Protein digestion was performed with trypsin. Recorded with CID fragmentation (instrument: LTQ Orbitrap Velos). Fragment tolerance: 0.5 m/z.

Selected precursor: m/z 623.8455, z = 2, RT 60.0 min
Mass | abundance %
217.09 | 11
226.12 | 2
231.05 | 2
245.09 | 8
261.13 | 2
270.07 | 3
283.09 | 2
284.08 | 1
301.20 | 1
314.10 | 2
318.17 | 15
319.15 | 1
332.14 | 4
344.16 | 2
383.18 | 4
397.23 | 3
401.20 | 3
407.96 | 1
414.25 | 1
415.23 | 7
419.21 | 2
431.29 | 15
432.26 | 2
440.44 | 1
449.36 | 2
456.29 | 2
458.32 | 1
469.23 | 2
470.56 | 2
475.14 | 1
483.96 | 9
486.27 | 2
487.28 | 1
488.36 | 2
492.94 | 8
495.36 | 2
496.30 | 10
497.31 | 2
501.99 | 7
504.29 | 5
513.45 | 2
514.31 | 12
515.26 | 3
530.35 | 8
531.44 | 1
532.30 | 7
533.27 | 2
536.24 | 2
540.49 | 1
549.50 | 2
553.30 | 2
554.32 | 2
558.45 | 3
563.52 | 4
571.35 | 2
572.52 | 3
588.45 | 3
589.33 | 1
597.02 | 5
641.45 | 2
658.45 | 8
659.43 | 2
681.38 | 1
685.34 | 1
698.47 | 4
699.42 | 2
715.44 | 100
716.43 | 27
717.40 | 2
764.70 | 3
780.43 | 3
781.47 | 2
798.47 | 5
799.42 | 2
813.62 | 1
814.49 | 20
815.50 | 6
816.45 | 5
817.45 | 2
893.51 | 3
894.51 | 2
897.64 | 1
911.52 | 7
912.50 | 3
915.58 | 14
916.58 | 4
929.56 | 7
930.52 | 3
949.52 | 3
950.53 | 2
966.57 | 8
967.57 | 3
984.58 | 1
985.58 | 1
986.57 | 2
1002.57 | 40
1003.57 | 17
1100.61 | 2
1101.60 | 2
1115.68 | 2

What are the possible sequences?
MLSTVGQVIGNK (confidence 99%)

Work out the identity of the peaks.
217.09 [a(2)+]; 245.09 [b(2)+]; 261.13 [y(2)+]; 314.10 [b(3)-H2O+]; 318.17 [y(3)+]; 332.14 [b(3)+]; 415.23 [b(4)-H2O+]; 431.29 [y(4)+]; 432.26 [y(4)+ isotope]; 492.94 [y(10)-H2O++]; 504.29 [a(5)+]; 514.31 [b(5)-H2O+]; 515.26 [b(5)-H2O+ isotope]; 530.35 [y(5)+]; 531.44 [y(5)+ isotope]; 532.30 [b(5)+]; 533.27 [b(5)+ isotope]; 658.45 [y(6)+]; 659.43 [y(6)+ isotope]; 698.47 [y(7)-NH3+]; 715.44 [y(7)+]; 716.43 [y(7)+ isotope]; 798.47 [b(8)-H2O+]; 814.49 [y(8)+]; 815.50 [y(8)+ isotope]; 816.45 [b(8)+]; 817.45 [b(8)+ isotope]; 911.52 [b(9)-H2O+]; 915.58 [y(9)+]; 916.58 [y(9)+ isotope]; 929.56 [b(9)+]; 930.52 [b(9)+ isotope]; 986.57 [b(10)+]; 1002.57 [y(10)+]; 1003.57 [y(10)+ isotope]

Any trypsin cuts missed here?
Zero.

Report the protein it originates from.
DUF1410 domain-containing protein (mhp446, Q600K9, Mesomycoplasma hyopneumoniae), residues 411 to 422.

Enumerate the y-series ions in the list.
y2, y3, y4, y5, y6, y7, y8, y9 and y10.